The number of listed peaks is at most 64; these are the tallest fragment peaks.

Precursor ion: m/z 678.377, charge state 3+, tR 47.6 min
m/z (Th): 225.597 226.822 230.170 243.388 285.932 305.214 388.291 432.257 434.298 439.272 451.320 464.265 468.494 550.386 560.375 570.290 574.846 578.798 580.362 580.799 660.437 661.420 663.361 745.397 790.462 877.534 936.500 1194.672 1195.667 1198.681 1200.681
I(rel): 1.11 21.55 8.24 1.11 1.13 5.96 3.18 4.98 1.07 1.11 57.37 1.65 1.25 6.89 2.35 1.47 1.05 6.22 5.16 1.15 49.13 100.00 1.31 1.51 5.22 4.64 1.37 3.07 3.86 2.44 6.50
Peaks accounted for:
451.320	y1
580.362	y2
877.534	y5
439.272	y5++
661.420	b4
790.462	b5
464.265	b6++
578.798	b8++
434.298	y1-NH3
570.290	b8-NH3++
305.214	tag ion
Peptide candidates:
* [+304.2071]-ITAAEHNDPTVEK[+304.2071]	99%
Mods: a TMTpro tag on the N-terminus and a TMTpro tag on K13
Formula: C76[13C]14H147N19[15N]4O29
Protein match: NADH-quinone oxidoreductase subunit I (nuoI, Q6MIR9)
Location: 88-100
Taxon: Bdellovibrio bacteriovorus

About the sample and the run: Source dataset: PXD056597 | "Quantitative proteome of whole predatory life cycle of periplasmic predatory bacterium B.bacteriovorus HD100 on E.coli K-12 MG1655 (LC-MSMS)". This one is from Bdellovibrio bacteriovorus HD100. Digested with trypsin. Acquired on Orbitrap Fusion Lumos.